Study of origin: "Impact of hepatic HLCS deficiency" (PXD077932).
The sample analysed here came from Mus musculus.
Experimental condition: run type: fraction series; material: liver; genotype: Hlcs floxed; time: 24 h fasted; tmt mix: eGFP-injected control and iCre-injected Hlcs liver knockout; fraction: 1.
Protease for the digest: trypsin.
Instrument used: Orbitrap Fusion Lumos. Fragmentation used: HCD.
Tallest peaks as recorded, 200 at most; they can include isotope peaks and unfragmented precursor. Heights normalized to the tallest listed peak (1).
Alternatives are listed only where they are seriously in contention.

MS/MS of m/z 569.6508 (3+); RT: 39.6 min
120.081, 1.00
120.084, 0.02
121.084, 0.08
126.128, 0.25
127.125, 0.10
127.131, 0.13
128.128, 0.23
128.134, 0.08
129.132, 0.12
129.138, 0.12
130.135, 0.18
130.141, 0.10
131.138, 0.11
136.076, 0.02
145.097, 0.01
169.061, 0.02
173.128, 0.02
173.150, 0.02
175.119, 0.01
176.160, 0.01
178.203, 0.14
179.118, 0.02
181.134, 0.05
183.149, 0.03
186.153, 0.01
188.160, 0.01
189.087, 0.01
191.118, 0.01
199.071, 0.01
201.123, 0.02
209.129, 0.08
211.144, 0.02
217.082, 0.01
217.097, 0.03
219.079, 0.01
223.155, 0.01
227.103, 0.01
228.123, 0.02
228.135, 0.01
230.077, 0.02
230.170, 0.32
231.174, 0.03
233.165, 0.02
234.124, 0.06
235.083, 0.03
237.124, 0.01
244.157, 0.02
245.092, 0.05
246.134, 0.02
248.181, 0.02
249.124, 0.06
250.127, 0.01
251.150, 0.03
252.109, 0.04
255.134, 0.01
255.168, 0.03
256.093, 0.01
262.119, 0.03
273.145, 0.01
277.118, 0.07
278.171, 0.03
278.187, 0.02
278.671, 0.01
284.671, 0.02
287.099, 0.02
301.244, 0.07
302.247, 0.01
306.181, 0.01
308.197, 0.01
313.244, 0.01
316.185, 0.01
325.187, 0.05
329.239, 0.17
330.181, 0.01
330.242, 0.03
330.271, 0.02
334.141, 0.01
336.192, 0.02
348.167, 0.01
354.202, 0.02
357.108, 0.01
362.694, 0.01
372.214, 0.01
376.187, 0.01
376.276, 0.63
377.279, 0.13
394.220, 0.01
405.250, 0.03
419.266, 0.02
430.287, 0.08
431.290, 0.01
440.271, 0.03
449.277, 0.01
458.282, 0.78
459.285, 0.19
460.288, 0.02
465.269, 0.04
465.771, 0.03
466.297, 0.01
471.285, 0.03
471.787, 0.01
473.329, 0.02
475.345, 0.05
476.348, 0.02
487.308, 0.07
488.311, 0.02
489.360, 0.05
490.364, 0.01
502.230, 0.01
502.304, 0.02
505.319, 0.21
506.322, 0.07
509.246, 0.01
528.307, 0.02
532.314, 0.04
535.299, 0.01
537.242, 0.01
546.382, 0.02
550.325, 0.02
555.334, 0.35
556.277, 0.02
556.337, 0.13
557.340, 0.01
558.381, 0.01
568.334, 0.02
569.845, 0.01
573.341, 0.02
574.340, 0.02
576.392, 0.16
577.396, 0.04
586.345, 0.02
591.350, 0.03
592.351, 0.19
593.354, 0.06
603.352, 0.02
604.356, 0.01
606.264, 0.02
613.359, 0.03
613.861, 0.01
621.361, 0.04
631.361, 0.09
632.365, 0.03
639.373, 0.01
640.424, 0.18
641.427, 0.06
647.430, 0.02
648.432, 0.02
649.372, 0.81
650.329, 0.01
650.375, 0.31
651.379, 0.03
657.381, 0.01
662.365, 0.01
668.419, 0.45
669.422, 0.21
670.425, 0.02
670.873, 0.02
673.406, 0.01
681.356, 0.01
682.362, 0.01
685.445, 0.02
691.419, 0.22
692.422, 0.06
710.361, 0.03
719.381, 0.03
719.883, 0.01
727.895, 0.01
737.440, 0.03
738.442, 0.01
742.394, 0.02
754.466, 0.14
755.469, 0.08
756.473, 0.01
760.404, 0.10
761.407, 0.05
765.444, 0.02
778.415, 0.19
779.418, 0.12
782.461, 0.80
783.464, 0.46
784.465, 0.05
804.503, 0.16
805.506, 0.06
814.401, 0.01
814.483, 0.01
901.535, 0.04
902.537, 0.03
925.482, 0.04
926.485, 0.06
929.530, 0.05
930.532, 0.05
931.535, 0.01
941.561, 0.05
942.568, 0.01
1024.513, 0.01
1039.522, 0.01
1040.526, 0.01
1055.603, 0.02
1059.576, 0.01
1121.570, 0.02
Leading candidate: (+229.16)-VEPLNFEGSEK(+229.16)
How sure: high
Share of listed intensity explained: 78%
Species: Mus musculus
Measured neutral mass: 1705.931 Da
Residues whose order the peaks leave open: none
Assigned peaks: 120.081 imm. F, 649.372 y4, 782.461 b5, 458.282 b2, 376.276 y1, 783.464 b5 isotope, 668.419 b4, 555.334 b3, 230.170 intact tag, 650.375 y4 isotope, 126.128 tag reporter, 128.128 tag reporter, 669.422 b4 isotope, 505.319 y2, 778.415 y5, 592.351 y3, 459.285 b2 isotope, 130.135 tag reporter, 640.424 a4, 329.239 b1, 754.466 a5, 377.279 y1 isotope, 556.337 b3 isotope, 127.131 tag reporter, 129.132 tag reporter, 129.138 tag reporter, 779.418 y5 isotope, 131.138 tag reporter, 127.125 tag reporter, 130.141 tag reporter, 760.404 y5-H2O, 631.361 y4-H2O, 121.084 imm. F isotope, 128.134 tag reporter, 755.469 a5 isotope, 430.287 a2, 301.244 a1, 487.308 y2-H2O, 506.322 y2 isotope, 277.118 FE internal, 249.124 FE-CO internal, 641.427 a4 isotope, 234.124 NF-CO internal, 593.354 y3 isotope, 929.530 b6, 930.532 b6 isotope, 761.407 y5-H2O isotope, 784.465 b5 2nd isotope, 325.187 y4++, 925.482 y6, 901.535 a6, 651.379 y4 2nd isotope, 902.537 a6 isotope, 330.242 b1 isotope, 262.119 NF internal, 183.149 PL-CO internal, 632.365 y4-H2O isotope, 231.174 intact tag isotope, 440.271 b2-H2O, 574.340 y3-H2O, 211.144 PL internal, 670.425 b4 2nd isotope, 488.311 y2-H2O isotope, 244.157 y2-H2O++, 460.288 b2 2nd isotope, 250.127 FE-CO internal isotope, 316.185 y4-H2O++, 189.087 SE-CO internal, 1040.526 y7 isotope, 756.473 a5 2nd isotope, 931.535 b6 2nd isotope, 228.135 LN internal, 334.141 FEG internal, 217.082 SE internal, 431.290 a2 isotope, 557.340 b3 2nd isotope, 302.247 a1 isotope, 227.103 EP internal, 1039.522 y7, 199.071 SE-H2O internal